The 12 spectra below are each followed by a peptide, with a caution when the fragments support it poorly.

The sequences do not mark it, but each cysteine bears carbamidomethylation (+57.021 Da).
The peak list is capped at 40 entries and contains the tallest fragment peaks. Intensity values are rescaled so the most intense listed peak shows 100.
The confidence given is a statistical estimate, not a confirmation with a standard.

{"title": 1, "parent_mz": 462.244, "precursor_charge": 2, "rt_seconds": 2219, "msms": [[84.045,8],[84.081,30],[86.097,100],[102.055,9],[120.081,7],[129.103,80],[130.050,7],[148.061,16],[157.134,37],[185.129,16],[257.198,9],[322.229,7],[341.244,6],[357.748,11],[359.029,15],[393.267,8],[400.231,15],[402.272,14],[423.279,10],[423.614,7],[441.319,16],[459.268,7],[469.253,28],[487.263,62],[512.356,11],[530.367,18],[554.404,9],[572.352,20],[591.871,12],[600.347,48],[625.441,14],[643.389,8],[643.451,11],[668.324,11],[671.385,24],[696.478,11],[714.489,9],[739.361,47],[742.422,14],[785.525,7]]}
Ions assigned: none
Peptide call: no confident match
Observed mass: 922.473 Da

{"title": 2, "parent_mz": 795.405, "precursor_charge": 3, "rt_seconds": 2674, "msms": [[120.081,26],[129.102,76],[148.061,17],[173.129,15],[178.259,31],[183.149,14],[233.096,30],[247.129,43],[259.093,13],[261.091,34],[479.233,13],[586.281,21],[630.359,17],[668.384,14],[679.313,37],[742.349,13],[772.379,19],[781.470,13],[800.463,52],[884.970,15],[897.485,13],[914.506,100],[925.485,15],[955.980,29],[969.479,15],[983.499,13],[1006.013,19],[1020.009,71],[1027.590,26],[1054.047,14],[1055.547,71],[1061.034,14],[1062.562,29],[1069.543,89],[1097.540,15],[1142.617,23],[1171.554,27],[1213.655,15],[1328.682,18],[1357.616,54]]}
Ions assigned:
  233.096 a2
  247.129 y2
  261.091 b2
  479.233 b8²⁺
  586.281 b10²⁺
  630.359 y5
  679.313 b12²⁺
  772.379 b6
  800.463 y7
  884.970 y16²⁺
  897.485 y8-NH3
  914.506 y8
  955.980 b17²⁺
  1020.009 b18²⁺
  1027.590 y9
  1054.047 y19-NH3²⁺
  1061.034 b19-NH3²⁺
  1062.562 y19²⁺
  1069.543 b19²⁺
  1142.617 y10
  1171.554 b10
  1213.655 y11
  1328.682 y12
  1357.616 b12
Peptide call: MEQNLRQGVDADINGLRQVLD
How sure: almost certain
Runners-up: none in contention
Monoisotopic mass: 2383.1914 Da
Explained intensity: 68%
Backbone bonds with an ion: 14 of 20
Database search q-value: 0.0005
Observed mass: 2383.193 Da

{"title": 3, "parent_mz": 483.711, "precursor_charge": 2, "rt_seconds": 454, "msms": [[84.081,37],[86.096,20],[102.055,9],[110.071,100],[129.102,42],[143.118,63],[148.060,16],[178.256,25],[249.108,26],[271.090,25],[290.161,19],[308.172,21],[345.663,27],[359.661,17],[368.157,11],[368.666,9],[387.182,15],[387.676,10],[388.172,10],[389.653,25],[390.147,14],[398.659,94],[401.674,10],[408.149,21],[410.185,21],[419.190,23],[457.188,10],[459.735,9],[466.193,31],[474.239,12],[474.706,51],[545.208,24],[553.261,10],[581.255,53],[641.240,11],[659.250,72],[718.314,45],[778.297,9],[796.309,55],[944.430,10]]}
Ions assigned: none
Peptide call: no reliable match
Observed mass: 965.407 Da

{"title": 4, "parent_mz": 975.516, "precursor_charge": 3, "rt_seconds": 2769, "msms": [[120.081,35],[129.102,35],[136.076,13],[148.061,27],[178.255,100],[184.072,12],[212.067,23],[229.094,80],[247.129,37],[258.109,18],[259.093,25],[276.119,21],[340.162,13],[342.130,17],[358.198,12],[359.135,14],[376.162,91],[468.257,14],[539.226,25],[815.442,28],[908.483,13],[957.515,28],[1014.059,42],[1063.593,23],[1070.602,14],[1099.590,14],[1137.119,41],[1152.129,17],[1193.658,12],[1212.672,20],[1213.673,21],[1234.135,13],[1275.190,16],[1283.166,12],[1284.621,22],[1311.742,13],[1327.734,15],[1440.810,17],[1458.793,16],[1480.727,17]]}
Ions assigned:
  120.081 imm(F)
  136.076 imm(Y)
  148.061 y1
  212.067 b2-NH3
  229.094 b2
  247.129 y2
  340.162 PNQ internal
  359.135 b3-NH3
  376.162 b3
  468.257 PNQK internal
  539.226 b4
  1137.119 y19²⁺
  1193.658 y20²⁺
  1275.190 y21²⁺
  1283.166 b21²⁺
  1458.793 y12
Peptide call: NNFYLPNQKSFLPLDRKQFDVIVE
How sure: highly likely
Runners-up: none in contention
Monoisotopic mass: 2923.5232 Da
Explained intensity: 46%
Backbone bonds with an ion: 8 of 23
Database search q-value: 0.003
Observed mass: 2923.526 Da

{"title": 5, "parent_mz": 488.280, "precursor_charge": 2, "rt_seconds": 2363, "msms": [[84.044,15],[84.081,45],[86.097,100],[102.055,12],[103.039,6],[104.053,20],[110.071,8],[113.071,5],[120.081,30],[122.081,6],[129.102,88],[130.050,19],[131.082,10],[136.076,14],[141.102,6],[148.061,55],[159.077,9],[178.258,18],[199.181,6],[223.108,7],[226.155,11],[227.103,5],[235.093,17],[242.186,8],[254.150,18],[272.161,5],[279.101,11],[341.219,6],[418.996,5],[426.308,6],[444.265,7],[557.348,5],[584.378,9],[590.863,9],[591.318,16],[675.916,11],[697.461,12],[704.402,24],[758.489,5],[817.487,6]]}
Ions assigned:
  84.044 imm(E-H2O)
  84.081 imm(K-NH3)
  86.097 imm(L/I)
  102.055 imm(E)
  104.053 imm(M)
  130.050 y1-H2O
  131.082 a2
  148.061 y1
  159.077 b2
  242.186 LK internal
  254.150 b3-H2O
  272.161 b3
  279.101 y2
  426.308 ILKA internal
  444.265 KALM internal
  584.378 b6
  591.318 y5
  697.461 b7
  704.402 y6
  817.487 y7
Peptide call: GTILKALME
How sure: almost certain
Runners-up: none in contention
Monoisotopic mass: 974.5471 Da
Explained intensity: 60%
Backbone bonds with an ion: 6 of 8
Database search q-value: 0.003
Observed mass: 974.545 Da

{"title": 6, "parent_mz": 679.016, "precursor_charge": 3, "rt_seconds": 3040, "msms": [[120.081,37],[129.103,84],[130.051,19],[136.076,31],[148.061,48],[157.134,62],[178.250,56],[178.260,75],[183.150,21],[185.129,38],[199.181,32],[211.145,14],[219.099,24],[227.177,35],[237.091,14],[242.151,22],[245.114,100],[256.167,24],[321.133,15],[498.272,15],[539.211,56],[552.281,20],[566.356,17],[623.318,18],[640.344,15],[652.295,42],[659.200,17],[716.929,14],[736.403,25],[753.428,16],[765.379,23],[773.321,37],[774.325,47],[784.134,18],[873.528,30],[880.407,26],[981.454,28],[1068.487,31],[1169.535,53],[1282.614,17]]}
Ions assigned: none
Peptide call: no peptide assigned
Observed mass: 2034.026 Da

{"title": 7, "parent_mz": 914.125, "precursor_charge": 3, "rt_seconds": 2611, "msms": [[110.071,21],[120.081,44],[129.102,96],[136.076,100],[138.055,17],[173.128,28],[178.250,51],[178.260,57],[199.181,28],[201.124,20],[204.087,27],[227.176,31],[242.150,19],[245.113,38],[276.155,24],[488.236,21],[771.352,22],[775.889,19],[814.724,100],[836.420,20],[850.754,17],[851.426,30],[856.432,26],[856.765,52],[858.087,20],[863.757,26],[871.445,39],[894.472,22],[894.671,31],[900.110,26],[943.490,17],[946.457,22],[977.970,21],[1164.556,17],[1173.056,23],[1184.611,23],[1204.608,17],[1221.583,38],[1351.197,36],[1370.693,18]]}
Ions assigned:
  120.081 imm(F)
  199.181 a2
  227.176 b2
  276.155 y2
  488.236 y4
  771.352 y7
  814.724 y23³⁺
  1173.056 y22²⁺
  1221.583 y23²⁺
Peptide call: ILAPPNGSVPGDRITFDAFPGEPDKE with an M+1 precursor
How sure: about even
Runners-up: none in contention
Observed mass: 2739.353 Da (M+1 peak)

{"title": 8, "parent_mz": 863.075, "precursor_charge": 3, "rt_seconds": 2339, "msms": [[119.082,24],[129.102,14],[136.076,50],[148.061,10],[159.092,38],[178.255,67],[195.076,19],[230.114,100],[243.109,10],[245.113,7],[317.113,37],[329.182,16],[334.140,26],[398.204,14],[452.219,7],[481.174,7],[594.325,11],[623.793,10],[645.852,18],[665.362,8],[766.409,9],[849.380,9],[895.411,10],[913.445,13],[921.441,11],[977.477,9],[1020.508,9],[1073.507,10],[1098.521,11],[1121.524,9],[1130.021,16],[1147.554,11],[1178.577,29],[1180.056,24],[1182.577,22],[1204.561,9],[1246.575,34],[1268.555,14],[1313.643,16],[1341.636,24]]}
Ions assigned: none
Peptide call: unknown
Observed mass: 2586.203 Da

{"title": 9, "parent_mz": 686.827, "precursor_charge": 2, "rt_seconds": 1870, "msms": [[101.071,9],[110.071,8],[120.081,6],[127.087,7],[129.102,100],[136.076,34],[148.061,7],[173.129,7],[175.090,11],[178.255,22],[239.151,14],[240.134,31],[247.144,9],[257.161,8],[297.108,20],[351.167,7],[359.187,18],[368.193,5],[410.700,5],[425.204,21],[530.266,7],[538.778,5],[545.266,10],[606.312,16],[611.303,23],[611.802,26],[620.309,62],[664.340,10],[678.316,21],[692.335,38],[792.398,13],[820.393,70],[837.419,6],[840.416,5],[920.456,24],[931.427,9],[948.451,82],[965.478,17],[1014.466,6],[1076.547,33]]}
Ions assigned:
  101.071 imm(Q)
  120.081 imm(F)
  136.076 imm(Y)
  175.090 a2
  257.161 QK internal
  297.108 y2
  359.187 b3
  410.700 b6²⁺
  425.204 y3
  530.266 b8-NH3²⁺
  538.778 b8²⁺
  545.266 b4
  611.303 b9-H2O²⁺
  611.802 b9-H2O²⁺ 13C
  620.309 b9²⁺
  664.340 a5
  678.316 precursor-NH3²⁺
  692.335 b5
  792.398 a6
  820.393 b6
  920.456 a7
  931.427 b7-NH3
  948.451 b7
  1014.466 y7
  1076.547 b8
Peptide call: AMRWFQQKYD
How sure: almost certain
Runners-up: none in contention
Monoisotopic mass: 1371.6394 Da
Explained intensity: 69%
Backbone bonds with an ion: 7 of 9
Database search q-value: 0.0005
Observed mass: 1371.639 Da

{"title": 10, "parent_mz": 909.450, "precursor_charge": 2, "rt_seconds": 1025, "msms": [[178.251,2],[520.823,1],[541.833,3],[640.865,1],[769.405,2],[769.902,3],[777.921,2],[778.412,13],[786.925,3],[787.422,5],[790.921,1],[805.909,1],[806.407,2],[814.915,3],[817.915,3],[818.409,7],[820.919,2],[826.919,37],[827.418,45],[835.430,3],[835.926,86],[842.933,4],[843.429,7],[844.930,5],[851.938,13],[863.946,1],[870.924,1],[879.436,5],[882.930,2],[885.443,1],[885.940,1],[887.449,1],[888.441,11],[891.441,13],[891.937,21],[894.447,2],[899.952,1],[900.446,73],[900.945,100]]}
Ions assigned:
  541.833 b9²⁺
  769.405 b13-H2O²⁺
  769.902 b13-NH3²⁺
  778.412 b13²⁺
  814.915 y13-NH3²⁺
  826.919 b14-H2O²⁺
  827.418 b14-NH3²⁺
  835.926 b14²⁺
  842.933 y14-H2O²⁺
  843.429 y14-NH3²⁺
  851.938 y14²⁺
  900.446 precursor-H2O²⁺
  900.945 precursor-NH3²⁺
Peptide call: N(+0.98)GKISRLRRECPSDE
How sure: more likely than not
Runners-up: none in contention
Observed mass: 1816.885 Da

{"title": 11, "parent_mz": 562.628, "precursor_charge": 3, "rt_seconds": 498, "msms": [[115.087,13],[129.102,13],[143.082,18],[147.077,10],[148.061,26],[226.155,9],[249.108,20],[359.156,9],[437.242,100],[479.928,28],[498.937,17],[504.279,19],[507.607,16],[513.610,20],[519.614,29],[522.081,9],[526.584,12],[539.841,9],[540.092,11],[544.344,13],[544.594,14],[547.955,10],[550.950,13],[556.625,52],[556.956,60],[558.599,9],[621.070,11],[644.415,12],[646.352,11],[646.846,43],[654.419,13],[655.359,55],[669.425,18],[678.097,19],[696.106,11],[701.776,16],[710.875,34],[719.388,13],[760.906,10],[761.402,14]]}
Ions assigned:
  115.087 a2
  143.082 b2
  148.061 y1
  226.155 KP internal
  249.108 y2
  359.156 y3-H2O
  556.625 precursor-H2O³⁺
  556.956 precursor-NH3³⁺
  646.352 b12-H2O²⁺
  646.846 b12-NH3²⁺
  655.359 b12²⁺
  710.875 b13-NH3²⁺
  719.388 b13²⁺
  760.906 b14-H2O²⁺
  761.402 b14-NH3²⁺
Peptide call: AASARRKPRAEDQTE
How sure: highly likely
Runners-up: none in contention
Monoisotopic mass: 1684.8605 Da
Explained intensity: 46%
Backbone bonds with an ion: 4 of 14
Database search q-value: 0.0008
Observed mass: 1684.862 Da

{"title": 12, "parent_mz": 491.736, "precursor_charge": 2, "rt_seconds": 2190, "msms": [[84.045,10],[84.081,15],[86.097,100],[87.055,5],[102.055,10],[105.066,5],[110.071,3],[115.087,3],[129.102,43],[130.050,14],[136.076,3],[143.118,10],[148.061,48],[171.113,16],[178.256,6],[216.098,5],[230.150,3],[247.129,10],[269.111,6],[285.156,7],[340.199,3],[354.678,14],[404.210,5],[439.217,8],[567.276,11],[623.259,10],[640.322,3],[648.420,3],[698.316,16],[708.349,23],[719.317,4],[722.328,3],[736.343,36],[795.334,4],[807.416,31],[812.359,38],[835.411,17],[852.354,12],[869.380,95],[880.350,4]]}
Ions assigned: none
Peptide call: unidentified
Observed mass: 981.457 Da

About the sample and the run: The sample originates from Homo sapiens. Experimental condition: material: cell lysate affinity pull-down; extract: anti-HA pull-down. The proteins were cleaved with Glu-C. The instrument in this experiment was Orbitrap Fusion Lumos; ions were fragmented by HCD.